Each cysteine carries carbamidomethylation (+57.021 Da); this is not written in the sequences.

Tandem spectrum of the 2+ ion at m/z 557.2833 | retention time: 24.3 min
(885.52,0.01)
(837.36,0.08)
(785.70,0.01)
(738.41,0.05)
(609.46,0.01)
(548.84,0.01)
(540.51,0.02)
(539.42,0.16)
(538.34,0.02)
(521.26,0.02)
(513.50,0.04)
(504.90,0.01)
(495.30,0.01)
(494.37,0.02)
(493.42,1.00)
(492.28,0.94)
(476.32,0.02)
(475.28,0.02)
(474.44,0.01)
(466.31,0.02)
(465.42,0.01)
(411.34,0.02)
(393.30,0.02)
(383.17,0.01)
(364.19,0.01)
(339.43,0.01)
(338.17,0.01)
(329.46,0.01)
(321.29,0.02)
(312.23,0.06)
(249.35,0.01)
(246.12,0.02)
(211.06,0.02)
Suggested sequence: IYVESEFAR
Probability correct: 0.95
PTMs: none
Formula: C51H76N12O16
Theoretical neutral mass: 1112.5502 Da
Explained intensity: 6%
Measured neutral mass: 1112.552 Da
Residues the ladder does not order: I1-Y2, E4-E6, F7-R9
Explained peaks:
mz,ion
393.30,y_3
738.41,y_6
837.36,y_7

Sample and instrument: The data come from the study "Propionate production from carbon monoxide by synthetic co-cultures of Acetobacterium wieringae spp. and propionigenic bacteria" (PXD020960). Species in the dataset: Acetobacterium wieringae and Anaerotignum neopropionicum DSM 3847. Recorded for this sample: strain: Acetobacterium wieringae strain JM + Anaerotignum neopropionicum DSM 3847; material: cell pellet; treatment: carbon monoxide with 20 mM acetate; medium: basal medium with 1 mM formate, 0.1 g/L yeast extract, 20 mM acetate, CO/N2/CO2 (50:30:20) headspace; time: day 4; extract: SDS lysate, in-gel trypsin digest; fraction: gel slice 1. Digestion of the proteins employed trypsin. Instrument: LTQ Orbitrap (fragmentation by CID). Low-resolution MS/MS; allow 0.5 m/z on fragment masses.